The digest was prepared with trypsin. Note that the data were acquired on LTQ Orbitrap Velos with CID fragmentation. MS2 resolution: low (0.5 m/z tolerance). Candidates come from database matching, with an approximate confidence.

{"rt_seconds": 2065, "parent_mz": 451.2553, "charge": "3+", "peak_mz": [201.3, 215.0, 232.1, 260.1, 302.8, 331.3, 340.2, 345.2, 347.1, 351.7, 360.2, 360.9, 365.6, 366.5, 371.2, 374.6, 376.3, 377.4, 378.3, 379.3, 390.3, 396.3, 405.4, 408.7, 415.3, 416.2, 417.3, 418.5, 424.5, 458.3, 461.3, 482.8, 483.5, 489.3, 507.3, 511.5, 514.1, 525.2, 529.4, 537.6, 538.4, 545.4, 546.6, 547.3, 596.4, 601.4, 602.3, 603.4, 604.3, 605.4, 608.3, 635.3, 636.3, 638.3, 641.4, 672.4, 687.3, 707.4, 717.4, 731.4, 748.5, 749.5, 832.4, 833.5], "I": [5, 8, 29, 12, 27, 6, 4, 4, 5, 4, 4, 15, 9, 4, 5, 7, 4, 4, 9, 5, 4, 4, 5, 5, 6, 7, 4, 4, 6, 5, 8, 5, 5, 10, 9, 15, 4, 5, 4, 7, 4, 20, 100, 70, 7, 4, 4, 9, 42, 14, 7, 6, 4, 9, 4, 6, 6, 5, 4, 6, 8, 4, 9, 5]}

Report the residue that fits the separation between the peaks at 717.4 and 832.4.
The gap equals 115.0 and corresponds to aspartate (D), which has a residue mass of 115.0.

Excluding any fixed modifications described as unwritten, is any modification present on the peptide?
Yes, the peptide has carbamidomethylation on C1, a SILAC label on K5 and a SILAC label on K13.

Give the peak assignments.
| m/z | ion |
|---|---|
| 378.3 | y4 |
| 507.3 | y5 |
| 604.3 | y6 |
| 302.8 | y6^2 |
| 717.4 | y7 |
| 832.4 | y8 |
| 511.5 | y10^2 |
| 546.6 | y11^2 |
| 260.1 | b2 |
| 635.3 | b6 |
| 748.5 | b7 |
| 489.3 | y5-H2O |
| 232.1 | a2 or y2-H2O |
| 605.4 | y6 isotope |
| 749.5 | b7 isotope |
| 833.5 | y8 isotope |

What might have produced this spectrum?
C(cam)VAGK(+4)DLPEGAVK(+4) - 0.99

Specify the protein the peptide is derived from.
Stalled ribosome sensor GCN1 (GCN1, Q92616), residues 36 to 48.